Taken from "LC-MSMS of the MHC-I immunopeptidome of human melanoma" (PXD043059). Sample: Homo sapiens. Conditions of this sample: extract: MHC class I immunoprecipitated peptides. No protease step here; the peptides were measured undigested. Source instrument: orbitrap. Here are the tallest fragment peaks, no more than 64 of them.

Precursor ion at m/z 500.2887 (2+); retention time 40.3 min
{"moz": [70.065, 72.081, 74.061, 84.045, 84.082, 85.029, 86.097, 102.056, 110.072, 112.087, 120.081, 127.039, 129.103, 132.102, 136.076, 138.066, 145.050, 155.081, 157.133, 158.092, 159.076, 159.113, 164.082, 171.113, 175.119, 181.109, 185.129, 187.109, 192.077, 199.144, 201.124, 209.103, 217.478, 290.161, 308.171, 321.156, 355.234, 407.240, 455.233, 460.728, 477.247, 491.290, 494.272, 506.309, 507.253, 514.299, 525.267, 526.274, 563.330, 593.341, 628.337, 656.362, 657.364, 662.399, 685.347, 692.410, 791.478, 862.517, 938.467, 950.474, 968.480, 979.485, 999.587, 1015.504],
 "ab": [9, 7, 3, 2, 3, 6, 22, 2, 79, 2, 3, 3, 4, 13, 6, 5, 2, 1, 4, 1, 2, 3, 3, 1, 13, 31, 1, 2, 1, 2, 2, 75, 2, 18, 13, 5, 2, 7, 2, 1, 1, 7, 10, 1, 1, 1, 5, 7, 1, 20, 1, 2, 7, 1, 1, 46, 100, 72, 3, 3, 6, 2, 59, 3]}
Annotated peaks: 175.119: y1; 494.272: y4; 593.341: y5; 692.410: y6; 791.478: y7; 862.517: y8; 209.103: b2; 308.171: b3; 407.240: b4; 506.309: b5; 563.330: b6; 662.399: b7; 158.092: y1-NH3; 321.156: y2-NH3; 477.247: y4-NH3; 290.161: b3-H2O; 181.109: a2; 491.290: p-H2O 2+; 171.113: int AV; 199.144: int VV; 355.234: int VVVG; 72.081: imm. V; 110.072: imm. H; 112.087: imm. R-NH3; 136.076: imm. Y
Interpretation: HAVVVGVYR, probability 99%
Mods: none
Formula: C46H74N14O11
Explained intensity: 72%
Backbone bonds with an ion: 8 of 8
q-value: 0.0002
Residues whose order the peaks leave open: none